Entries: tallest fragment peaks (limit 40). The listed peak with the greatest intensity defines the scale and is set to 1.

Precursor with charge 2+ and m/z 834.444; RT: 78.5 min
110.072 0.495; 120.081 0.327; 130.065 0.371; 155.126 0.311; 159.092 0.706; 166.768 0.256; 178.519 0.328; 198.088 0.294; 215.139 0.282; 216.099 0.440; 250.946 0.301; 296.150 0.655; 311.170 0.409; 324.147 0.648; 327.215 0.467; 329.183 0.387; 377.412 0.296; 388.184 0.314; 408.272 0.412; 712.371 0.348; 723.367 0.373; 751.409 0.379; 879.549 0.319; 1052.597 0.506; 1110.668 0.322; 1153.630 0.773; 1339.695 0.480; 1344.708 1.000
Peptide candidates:
1) QSIWTSTISSHLATK(+8.01) [99%]
Modified residues: a heavy SILAC label on K15; Chemical formula: C67[13C]6H118N18[15N]2O24; Bond coverage: 7 of 14; Residues whose order the peaks leave open: Q1-S2, S6-I8, S9-L12, A13-T14
Ions assigned: 110.072 -> imm. H; 155.126 -> y1; 159.092 -> imm. W; 198.088 -> b2-H2O; 215.139 -> internal-TI; 216.099 -> b2; 311.170 -> b3-H2O; 327.215 -> y3; 329.183 -> b3; 751.409 -> y7; 1052.597 -> y10; 1153.630 -> y11; 1339.695 -> y12

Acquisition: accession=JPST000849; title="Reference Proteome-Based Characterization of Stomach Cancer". Sampled organism(s): Homo sapiens. Conditions of this sample: strain: SNU-1; material: cells; health: stomach cancer; fraction: fraction 7. The protease here was trypsin. MS instrument: Q Exactive | fragmentation: HCD.